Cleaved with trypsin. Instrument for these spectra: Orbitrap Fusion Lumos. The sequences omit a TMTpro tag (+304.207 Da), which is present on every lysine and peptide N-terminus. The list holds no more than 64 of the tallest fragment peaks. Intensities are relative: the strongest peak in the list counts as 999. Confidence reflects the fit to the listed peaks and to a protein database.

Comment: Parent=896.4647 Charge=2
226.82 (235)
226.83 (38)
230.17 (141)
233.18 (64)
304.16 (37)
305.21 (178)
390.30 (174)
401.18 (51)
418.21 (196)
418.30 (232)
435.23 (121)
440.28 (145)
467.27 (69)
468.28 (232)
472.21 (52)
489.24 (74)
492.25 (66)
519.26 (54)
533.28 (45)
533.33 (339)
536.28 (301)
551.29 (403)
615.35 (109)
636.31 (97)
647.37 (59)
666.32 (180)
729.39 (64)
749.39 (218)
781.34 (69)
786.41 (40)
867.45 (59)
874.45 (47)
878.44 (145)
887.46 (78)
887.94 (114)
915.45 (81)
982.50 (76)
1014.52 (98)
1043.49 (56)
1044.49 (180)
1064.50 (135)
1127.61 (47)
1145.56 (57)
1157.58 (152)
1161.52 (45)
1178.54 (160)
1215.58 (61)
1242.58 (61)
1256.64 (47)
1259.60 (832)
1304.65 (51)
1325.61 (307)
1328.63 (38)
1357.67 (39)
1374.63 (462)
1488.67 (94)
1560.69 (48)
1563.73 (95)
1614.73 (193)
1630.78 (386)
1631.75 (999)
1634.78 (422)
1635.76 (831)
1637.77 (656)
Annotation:
y3: 435.23
y4: 536.28
y8: 982.50
y9: 1145.56
y10: 1259.60
y11: 1374.63
b1: 418.30
b2: 533.33
b3: 647.37
b5: 867.45
b6: 1014.52
b7: 1127.61
b8: 1256.64
y3-17: 418.21
y4-17: 519.26
y10-17: 1242.58
a1: 390.30
precursor-18^2: 887.46
intact tag: 305.21
Matches:
  IN[Deamidated]NYGFIETPYR (99%)
Precursor mass error: -0.9 ppm